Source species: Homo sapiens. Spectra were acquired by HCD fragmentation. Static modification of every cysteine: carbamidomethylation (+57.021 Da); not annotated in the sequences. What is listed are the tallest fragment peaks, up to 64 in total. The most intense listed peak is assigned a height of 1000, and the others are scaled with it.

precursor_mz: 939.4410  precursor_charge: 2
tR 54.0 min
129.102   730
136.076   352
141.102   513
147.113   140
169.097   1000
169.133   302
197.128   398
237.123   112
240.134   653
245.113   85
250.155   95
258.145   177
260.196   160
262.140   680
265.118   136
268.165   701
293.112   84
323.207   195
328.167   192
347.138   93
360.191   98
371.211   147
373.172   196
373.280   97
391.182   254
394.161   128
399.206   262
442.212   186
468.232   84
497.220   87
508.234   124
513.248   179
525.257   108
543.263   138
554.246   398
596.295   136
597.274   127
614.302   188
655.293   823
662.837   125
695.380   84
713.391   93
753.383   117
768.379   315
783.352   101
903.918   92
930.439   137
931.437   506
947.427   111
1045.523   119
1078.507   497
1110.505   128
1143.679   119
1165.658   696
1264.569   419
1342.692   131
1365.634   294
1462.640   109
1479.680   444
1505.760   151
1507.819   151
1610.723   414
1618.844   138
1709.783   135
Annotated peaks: 262.140 = y2 +KD; 391.182 = y3 +E; 554.246 = y4 +Y; 655.293 = y5 +T; 768.379 = y6 +I; 931.437 = y7 +Y; 1078.507 = y8 +F; 1365.634 = y10 +TW; 1479.680 = y11 +N; 1610.723 = y12 +M; 1709.783 = y13 +V; 903.918 = y14++ +P; 169.097 = b2 +AP; 268.165 = b3 +V; 399.206 = b4 +M; 513.248 = b5 +N; 614.302 = b6 +T; 1110.505 = b9 +WFY; 245.113 = y2-NH3; 373.172 = y3-H2O; 1462.640 = y11-NH3; 250.155 = b3-H2O; 597.274 = b6-NH3; 783.352 = b7-NH3; 141.102 = a2; 371.211 = a4; 930.439 = precursor-H2O++; 169.133 = int. PV-CO; 197.128 = int. PV; 237.123 = int. TY-CO; 240.134 = int. EK-H2O; 258.145 = int. EK; 265.118 = int. TY; 293.112 = int. YE; 328.167 = int. PVM; 347.138 = int. MNT; 394.161 = int. TYE; 442.212 = int. PVMN; 497.220 = int. WFY; 543.263 = int. PVMNT; 136.076 = imm. Y
Best match: APVMNTWFYITYEKD
Certainty: 0.99
Modified residues: none; Elemental formula: C89H124N18O25S; Error: -1.7 ppm; Matched intensity: 73%; Neutral mass: 1876.867 Da; Order not fixed by the main ion series: K14-D15